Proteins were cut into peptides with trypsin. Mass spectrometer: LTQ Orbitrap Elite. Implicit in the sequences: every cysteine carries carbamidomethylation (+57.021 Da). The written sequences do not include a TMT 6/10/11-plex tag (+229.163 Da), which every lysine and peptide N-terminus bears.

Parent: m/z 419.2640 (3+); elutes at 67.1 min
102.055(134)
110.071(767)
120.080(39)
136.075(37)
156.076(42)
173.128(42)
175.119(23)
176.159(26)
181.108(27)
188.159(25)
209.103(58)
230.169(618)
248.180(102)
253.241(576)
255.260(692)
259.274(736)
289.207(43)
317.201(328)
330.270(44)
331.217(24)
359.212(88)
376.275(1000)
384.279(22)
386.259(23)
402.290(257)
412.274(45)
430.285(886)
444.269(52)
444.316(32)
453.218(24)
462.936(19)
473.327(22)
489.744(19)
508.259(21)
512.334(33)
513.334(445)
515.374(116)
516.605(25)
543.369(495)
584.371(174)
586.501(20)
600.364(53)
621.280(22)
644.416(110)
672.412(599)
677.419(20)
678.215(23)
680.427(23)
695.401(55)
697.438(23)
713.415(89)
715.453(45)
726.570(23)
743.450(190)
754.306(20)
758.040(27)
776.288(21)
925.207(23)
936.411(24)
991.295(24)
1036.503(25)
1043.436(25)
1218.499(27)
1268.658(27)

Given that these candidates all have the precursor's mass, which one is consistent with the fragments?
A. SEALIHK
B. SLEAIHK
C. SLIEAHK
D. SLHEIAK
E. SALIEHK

Candidate C, SLIEAHK. Per candidate, the matched b and y ions number 4 for A, 5 for B, 9 for C, 3 for D and 4 for E.

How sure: strong
Runners-up: SLLEAHK, very weak
Peak assignments for the first candidate: 102.055 [imm. E], 110.071 [imm. H], 181.108 [AH-CO internal], 209.103 [AH internal], 230.169 [whole tag], 289.207 [a1], 317.201 [b1], 376.275 [y1], 402.290 [a2], 412.274 [b2-H2O], 430.285 [b2], 513.334 [y2], 515.374 [a3], 543.369 [b3], 584.371 [y3], 644.416 [a4], 672.412 [b4], 695.401 [y4-H2O], 713.415 [y4], 715.453 [a5], 743.450 [b5]